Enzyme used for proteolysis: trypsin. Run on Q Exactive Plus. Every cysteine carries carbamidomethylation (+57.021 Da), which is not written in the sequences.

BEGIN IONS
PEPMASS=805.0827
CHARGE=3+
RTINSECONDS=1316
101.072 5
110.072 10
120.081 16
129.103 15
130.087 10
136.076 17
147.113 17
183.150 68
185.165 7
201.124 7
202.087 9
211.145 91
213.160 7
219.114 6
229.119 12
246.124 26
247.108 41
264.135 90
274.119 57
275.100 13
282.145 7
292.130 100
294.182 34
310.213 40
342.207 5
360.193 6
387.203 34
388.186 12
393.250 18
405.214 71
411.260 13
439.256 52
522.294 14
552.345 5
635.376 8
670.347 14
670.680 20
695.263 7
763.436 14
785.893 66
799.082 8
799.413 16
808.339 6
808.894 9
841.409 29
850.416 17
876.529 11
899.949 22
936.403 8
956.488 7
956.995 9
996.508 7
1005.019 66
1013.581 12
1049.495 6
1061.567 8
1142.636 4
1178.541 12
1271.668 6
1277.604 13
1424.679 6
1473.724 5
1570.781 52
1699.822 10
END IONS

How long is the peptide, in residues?
20 residues.

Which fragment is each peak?
y1 +K 147.113; y2 +F 294.182; y3 +V 393.250; y4 +E 522.294; y5 +I 635.376; y6 +Q 763.436; y7 +L 876.529; y8 +H 1013.581; y10 +EE 1271.668; y12 +SD 1473.724; y13 +P 1570.781; y13²⁺ 785.893; y14 +E 1699.822; y14²⁺ 850.416; y15²⁺ +V 899.949; y16²⁺ +L 956.488; y17²⁺ +P 1005.019; y17³⁺ 670.347; y18²⁺ +I 1061.567; b2 +QY 292.130; b3 +I 405.214; y1-H2O 129.103; y1-NH3 130.087; y14-H2O²⁺ 841.409; y17-NH3²⁺ 996.508; b2-H2O 274.119; b3-H2O 387.203; b3-NH3 388.186; a1 101.072; a2 264.135; precursor-H2O³⁺ 799.082; precursor-NH3³⁺ 799.413; int IP-CO 183.150; int LV-CO 185.165; int VE-CO 201.124; int IP 211.145; int LV 213.160; int VE 229.119; int PLV 310.213; int PLVE 439.256; int PSDEEH 695.263; imm. H 110.072; imm. F 120.081; imm. Y 136.076; y17³⁺+i 670.680; y16²⁺+i 956.995

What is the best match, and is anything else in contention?
QYIPLVEPSDEEHLQIEVFK (0.99)